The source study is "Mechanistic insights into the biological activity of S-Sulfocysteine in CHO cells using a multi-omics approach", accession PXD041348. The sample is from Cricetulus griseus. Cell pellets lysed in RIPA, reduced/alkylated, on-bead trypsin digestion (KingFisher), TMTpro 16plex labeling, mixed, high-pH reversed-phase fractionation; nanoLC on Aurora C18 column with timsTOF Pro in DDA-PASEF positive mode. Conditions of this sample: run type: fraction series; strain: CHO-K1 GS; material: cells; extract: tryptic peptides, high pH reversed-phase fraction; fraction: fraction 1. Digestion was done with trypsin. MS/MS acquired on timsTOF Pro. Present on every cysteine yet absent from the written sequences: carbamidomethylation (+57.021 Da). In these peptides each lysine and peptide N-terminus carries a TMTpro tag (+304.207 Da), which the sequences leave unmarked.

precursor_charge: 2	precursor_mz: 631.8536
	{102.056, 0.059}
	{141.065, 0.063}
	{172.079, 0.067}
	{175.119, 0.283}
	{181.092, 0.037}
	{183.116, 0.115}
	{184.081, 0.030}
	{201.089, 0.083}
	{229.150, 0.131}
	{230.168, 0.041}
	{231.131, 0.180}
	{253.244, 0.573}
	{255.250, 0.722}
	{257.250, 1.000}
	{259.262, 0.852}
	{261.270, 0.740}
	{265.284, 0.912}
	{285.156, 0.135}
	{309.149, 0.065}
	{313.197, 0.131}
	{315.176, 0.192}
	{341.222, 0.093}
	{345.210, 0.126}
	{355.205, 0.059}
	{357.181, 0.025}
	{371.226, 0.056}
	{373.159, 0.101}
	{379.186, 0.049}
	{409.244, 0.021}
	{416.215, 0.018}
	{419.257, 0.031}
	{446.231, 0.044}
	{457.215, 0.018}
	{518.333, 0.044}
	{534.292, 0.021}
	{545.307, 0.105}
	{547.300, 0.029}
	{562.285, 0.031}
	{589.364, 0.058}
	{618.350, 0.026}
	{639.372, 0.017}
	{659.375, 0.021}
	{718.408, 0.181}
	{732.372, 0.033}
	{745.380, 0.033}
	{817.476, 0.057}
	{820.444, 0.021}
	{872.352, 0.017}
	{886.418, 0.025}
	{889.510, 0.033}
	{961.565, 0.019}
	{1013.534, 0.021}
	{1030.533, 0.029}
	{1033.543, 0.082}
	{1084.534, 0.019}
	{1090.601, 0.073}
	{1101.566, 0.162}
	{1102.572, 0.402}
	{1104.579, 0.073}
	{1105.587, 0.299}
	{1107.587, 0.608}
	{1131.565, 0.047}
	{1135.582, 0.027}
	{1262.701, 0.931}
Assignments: y(1) +R = 175.12, y(4) +AAE = 446.23, y(5) +V = 545.31, y(7) +AE = 745.38, b(2) +GG = 419.26, b(3) +V = 518.33, b(4) +A = 589.36, b(5) +E = 718.41, b(6) +V = 817.48, p = 1262.70, Imm-E = 102.06
Call: GGVAEVAAER - 90%
Elemental formula: C47[13C]7H92N14[15N]2O18
Error: -1.9 ppm
Cleavages seen: 6 of 9
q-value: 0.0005
Order taken from the database: G1-G2, A7-E9